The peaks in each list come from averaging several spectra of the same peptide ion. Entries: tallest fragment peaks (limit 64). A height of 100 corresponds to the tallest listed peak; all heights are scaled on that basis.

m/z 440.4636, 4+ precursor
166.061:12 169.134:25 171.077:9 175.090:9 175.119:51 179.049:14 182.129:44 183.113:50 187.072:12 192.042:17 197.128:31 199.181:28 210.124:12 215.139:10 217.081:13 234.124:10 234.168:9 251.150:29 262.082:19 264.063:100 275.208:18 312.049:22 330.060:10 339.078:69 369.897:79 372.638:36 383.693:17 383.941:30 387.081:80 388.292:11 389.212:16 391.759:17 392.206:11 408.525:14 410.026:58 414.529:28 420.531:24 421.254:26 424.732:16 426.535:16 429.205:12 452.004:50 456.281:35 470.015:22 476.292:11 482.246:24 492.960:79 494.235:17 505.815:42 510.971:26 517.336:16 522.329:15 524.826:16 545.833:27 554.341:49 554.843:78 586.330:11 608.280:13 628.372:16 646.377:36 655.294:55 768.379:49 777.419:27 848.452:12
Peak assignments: 251.150 -> b2, 275.208 -> y2, 388.292 -> y3, 389.212 -> y6++, 424.732 -> y7++, 482.246 -> y8++, 494.235 -> b4, 517.336 -> y4, 608.280 -> b5, 628.372 -> y5-H2O, 646.377 -> y5, 777.419 -> y6, 848.452 -> y7
Suggested sequence: IHQDNSTDAMEEIKK (confidence 90%)
PTMs: none
Molecular formula: C72H119N21O28S
Theoretical neutral mass: 1757.8254 Da
Backbone bonds with an ion: 10 of 14
From protein: ATP-dependent Clp protease ATP-binding subunit ClpA (clpA, P0ABH9)
Location: 620-634
Species: Escherichia coli

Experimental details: The sample comes from Escherichia coli. Precursors were fragmented using HCD.